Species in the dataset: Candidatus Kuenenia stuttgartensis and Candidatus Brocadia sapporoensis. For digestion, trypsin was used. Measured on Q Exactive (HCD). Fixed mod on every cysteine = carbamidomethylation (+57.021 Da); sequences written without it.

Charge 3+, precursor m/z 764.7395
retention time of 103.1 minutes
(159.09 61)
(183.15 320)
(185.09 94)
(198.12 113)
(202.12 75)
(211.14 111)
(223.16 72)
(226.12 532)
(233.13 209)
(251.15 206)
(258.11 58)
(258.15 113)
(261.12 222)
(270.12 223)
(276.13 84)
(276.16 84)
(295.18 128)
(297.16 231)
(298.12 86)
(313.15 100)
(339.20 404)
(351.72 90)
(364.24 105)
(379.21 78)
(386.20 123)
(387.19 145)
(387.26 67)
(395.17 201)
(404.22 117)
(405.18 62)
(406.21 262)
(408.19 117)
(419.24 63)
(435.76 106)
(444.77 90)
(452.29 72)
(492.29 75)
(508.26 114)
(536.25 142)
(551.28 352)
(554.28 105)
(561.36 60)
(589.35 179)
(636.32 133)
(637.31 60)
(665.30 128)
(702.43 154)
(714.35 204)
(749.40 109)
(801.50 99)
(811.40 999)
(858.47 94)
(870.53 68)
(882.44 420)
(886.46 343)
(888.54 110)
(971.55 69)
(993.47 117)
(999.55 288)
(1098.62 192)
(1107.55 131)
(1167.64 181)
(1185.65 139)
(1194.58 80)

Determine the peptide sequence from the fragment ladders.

Taking the precursor at m/z 764.7395 with its charge of 3+, we get a neutral mass of 2291.197 Da.

From the C-terminus, the y series, with water plus one proton (19.018) as its origin:
y2 276.16: +257.14 = a gap consistent with E + K, or R + T
y3 404.22: +128.06 = Q
y4 551.28: +147.06 = F
y5 714.35: +163.07 = Y
y6 811.40: +97.05 = P
y7 882.44: +71.04 = A
y9 1107.55: +225.11 = a gap consistent with P + Q
y10 1194.58: +87.03 = S
Remaining mass between the last y ion and MH+: 1097.62 = an open gap

From a start of one proton (1.007), the b ions read from the N-terminal end:
b(n) 298.12: +297.11 = an open gap
b(n) 395.17: +97.05 = P
b(n) 508.26: +113.09 = L/I
b(n) 636.32: +128.06 = Q
b(n) 749.40: +113.08 = L/I
b(n) 886.46: +137.06 = H
b(n) 999.55: +113.09 = L/I
b(n) 1098.62: +99.07 = V
b(n) 1185.65: +87.03 = S

From these steps alone: {297.11}PLQLHLVS{225.11}APYFQ{257.14}. L is written for L/I.

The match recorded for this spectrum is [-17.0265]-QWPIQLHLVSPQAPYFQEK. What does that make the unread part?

297.11 = [-17.0265]-QW (calculated 297.111)
225.11 = PQ (calculated 225.111)
257.14 = EK (calculated 257.138)
Calculated mass 2291.174 Da; observed 2291.197 Da.

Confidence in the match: strong
Marked peaks:
276.16  y2
404.22  y3
551.28  y4
714.35  y5
811.40  y6
406.21  y6++
882.44  y7
1107.55  y9
554.28  y9++
1194.58  y10
298.12  b2
395.17  b3
508.26  b4
636.32  b5
749.40  b6
886.46  b7
999.55  b8
1098.62  b9
1185.65  b10
258.15  y2-H2O
386.20  y3-H2O
387.19  y3-NH3
993.47  y8-NH3
1167.64  b10-H2O
270.12  a2
858.47  a7
971.55  a8
183.15  internal PI-CO
185.09  internal SP
198.12  internal PQ-CO
211.14  internal PI
223.16  internal LH-CO
226.12  internal PQ
233.13  internal PY-CO
251.15  internal LH
258.11  internal QE
261.12  internal PY
276.13  internal FQ
297.16  internal PQA
313.15  internal SPQ
339.20  internal PIQ
364.24  internal LHL
379.21  internal QLH
405.18  internal FQE
408.19  internal PYF
452.29  internal PIQL
492.29  internal IQLH
536.25  internal PYFQ
589.35  internal PIQLH
665.30  internal PYFQE
702.43  internal PIQLHL
159.09  immonium W